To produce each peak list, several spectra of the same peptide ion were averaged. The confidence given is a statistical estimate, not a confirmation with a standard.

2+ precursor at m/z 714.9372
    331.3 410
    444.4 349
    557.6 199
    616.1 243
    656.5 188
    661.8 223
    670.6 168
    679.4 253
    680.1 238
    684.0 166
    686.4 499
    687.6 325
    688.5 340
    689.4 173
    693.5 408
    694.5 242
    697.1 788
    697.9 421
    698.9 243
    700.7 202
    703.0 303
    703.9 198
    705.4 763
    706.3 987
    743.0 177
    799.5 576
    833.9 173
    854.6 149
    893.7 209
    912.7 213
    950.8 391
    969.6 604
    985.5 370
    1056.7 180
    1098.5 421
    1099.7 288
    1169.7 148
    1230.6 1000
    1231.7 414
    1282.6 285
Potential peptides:
* VVSSSGLLELIALK	0.99
Mods: none
Formula: C65H117N15O20
Calculated monoisotopic mass: 1427.8599 Da
Protein: Uncharacterized transporter C3B8.04c (SPBC3B8.04c, O59712)
Annotation: 1230.6 y12, 706.3 prec-H2O++, 969.6 y9, 799.5 y7, 686.4 y6, 1098.5 b11, 1231.7 y12 M+1, 331.3 y3, 985.5 b10, 444.4 y4, 1099.7 b11 M+1, 1282.6 b13, 616.1 y12++, 912.7 y8, 557.6 y5, 656.5 y13-H2O++, 1056.7 y10, 854.6 b9-H2O, 1169.7 b12

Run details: The biological material was derived from Schizosaccharomyces pombe. Dissociation method: CID. Fragment masses are of low resolution, good to about 0.5 m/z.